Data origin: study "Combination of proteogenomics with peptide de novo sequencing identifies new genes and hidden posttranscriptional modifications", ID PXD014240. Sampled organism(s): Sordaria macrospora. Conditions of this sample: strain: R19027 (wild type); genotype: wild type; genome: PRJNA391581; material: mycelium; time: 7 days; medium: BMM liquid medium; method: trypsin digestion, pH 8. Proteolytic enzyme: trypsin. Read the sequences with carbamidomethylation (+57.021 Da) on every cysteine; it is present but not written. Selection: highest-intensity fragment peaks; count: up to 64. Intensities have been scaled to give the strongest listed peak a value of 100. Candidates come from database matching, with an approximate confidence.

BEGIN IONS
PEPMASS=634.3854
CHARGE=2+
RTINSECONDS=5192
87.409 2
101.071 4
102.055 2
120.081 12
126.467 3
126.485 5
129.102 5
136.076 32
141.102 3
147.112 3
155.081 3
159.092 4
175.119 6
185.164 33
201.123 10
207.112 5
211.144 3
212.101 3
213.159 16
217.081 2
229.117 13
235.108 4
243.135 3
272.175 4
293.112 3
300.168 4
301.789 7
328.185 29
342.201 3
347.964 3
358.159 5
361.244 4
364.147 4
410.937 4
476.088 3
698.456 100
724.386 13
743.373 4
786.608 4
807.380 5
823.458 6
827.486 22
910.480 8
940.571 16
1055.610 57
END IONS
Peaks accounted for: 175.12 -> y1+ +R | 698.46 -> y6+ | 827.49 -> y7+ +E | 940.57 -> y8+ +L | 1055.61 -> y9+ +D | 213.16 -> b2+ +VL | 328.19 -> b3+ +D | 185.16 -> a2+ | 201.12 -> internal LS | 211.14 -> internal PL | 229.12 -> internal LD | 243.14 -> internal LE | 342.20 -> internal LDL | 358.16 -> internal DLE | 102.06 -> imm(E)
Best hit: VLDLEPLSLLR
Confidence: confident
Mods: none | Calculated mass: 1266.7547 Da | Mass error: +1.2 ppm | Explained intensity: 66% | Bond coverage: 5 of 10 | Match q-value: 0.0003 | Protein: Glycosyltransferase family 28 N-terminal domain-containing protein (SMACR_05173, A0A8S8ZVY4) | Taxon: Sordaria macrospora